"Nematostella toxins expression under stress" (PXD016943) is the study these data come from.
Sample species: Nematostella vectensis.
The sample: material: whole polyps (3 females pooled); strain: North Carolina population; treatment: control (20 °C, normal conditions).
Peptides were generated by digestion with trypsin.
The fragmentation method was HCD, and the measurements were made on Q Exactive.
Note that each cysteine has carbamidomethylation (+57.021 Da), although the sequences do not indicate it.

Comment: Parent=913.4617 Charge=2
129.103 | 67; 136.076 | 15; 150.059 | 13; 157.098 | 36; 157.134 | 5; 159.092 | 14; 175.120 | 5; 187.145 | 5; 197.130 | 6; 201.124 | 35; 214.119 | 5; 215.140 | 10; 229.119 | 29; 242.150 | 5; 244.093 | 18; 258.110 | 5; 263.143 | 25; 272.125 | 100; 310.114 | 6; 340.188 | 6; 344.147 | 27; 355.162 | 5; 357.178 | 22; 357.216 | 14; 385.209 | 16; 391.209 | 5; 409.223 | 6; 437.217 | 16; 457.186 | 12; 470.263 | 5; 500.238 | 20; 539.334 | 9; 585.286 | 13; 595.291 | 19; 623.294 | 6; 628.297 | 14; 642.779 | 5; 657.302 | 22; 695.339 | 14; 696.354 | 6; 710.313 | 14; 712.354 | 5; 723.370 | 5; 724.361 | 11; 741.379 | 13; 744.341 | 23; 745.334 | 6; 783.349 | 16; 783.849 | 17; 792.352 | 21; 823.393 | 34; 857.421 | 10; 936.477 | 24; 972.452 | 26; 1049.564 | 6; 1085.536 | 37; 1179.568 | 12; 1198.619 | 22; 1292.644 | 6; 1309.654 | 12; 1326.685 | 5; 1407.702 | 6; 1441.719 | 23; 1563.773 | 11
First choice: GVDLDQLLDLSHEQLM - firm
PTMs: none; Chemical formula: C78H128N20O28S; Calculated mass: 1824.8928 Da; Precursor error: +8.8 ppm; Explained intensity: 66%; Backbone bonds with an ion: 12 of 15; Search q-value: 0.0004; Organism: Nematostella vectensis; Observed mass: 1824.909 Da; Peptide ends: one end was not made by the enzyme; Order taken from the database: G1-V2, H12-Q14
Peak identities:
129.103	a2
150.059	y1
157.098	b2
201.124	internal-LS
229.119	internal-DL
242.150	internal-QL
244.093	internal-DQ
258.110	internal-EQ
263.143	y2
272.125	b3
344.147	internal-DLD
357.178	internal-LDQ
357.216	a4
385.209	b4
470.263	internal-LDQL
500.238	b5
628.297	b6
657.302	y5
712.354	y12-H2O++
723.370	b7-H2O
724.361	b7-NH3
741.379	b7
744.341	y6
857.421	y7
972.452	y8
1085.536	y9
1198.619	y10
1309.654	y11-NH3
1326.685	y11
1441.719	y12
1563.773	b14